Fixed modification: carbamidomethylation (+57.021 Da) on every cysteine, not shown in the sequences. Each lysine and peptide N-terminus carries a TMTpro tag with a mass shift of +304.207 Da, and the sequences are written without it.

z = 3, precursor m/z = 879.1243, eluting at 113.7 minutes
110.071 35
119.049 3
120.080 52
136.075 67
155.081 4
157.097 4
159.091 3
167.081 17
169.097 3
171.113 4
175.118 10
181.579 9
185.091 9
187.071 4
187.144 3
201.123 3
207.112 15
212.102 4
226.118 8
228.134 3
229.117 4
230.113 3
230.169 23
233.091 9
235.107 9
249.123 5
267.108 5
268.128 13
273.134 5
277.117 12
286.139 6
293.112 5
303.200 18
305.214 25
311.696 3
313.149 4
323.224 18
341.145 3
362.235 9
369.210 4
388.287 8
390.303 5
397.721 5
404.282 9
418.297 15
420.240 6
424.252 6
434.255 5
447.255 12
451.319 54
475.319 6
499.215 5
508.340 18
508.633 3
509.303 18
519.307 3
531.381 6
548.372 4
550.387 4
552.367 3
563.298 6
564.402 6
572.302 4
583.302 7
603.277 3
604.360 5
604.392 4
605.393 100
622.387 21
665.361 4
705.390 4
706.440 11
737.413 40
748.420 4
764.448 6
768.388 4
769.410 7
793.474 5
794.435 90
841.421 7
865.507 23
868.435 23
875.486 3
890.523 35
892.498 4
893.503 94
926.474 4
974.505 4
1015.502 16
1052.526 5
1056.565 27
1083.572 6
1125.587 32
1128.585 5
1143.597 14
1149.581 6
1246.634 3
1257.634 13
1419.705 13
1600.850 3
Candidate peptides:
1) GFLDGVYSFEYYPSTPGK (confidence 99%)
Mods: only the fixed ones
Calculated mass: 2634.3503 Da
Mass error: +0.3 ppm
Intensity explained: 66%
Bonds covered: 15 of 17
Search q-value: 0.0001
Taxon: Mus musculus
Peak labels:
Imm-F 120.080
Imm-Y 136.075
int. PG 155.081
int. GV 157.097
int. PS-H2O 167.081
int. PS 185.091
int. LD-CO 201.123
int. SF-CO 207.112
int. LD 229.117
int. SF 235.107
int. FE-CO 249.123
int. FE 277.117
int. LDG 286.139
int. EY 293.112
y3^2 303.200
cleaved tag 305.214
b1 362.235
y1 451.319
y2 508.340
b2 509.303
y3 605.393
b3 622.387
y4 706.440
b4 737.413
y5 793.474
b5 794.435
a6 865.507
b6-H2O 875.486
y6 890.523
b6 893.503
b7 1056.565
b8-H2O 1125.587
b8 1143.597
b10 1419.705

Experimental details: The sample was prepared from Mus musculus. The proteins had been digested by trypsin. Mass spectrometer: Orbitrap Fusion Lumos.